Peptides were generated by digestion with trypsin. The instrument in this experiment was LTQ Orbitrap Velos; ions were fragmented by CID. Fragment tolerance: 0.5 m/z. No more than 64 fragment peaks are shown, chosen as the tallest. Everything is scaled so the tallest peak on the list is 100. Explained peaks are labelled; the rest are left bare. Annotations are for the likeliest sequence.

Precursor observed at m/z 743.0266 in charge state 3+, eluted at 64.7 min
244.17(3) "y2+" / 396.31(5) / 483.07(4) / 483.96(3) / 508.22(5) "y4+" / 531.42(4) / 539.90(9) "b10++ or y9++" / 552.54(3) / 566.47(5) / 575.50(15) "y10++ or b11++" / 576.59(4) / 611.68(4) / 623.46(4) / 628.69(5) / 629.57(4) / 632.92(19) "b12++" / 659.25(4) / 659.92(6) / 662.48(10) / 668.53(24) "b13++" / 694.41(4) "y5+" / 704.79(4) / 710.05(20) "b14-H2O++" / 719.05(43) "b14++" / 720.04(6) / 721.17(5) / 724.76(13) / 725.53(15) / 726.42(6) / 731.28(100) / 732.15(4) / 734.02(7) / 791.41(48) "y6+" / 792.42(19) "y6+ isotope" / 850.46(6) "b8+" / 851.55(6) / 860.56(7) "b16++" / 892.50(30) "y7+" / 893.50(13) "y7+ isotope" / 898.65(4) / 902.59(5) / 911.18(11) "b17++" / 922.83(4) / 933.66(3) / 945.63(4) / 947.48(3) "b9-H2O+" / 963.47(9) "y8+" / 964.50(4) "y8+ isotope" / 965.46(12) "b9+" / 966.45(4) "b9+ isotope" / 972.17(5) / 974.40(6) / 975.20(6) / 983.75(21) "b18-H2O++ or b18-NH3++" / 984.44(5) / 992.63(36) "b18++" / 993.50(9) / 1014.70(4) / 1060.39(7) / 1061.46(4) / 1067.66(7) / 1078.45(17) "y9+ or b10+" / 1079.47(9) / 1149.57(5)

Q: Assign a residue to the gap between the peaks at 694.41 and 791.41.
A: Gap of 97.00 observed, consistent with residue mass 97.05 for proline (P).

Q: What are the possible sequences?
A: EHVQGDAIDLADATPWTYPK
Confidence in the match: 99%
Close rivals: none

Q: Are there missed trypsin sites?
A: No missed cleavages.

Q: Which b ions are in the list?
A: b8, b9, b12, b13, b14, b16, b17 and b18.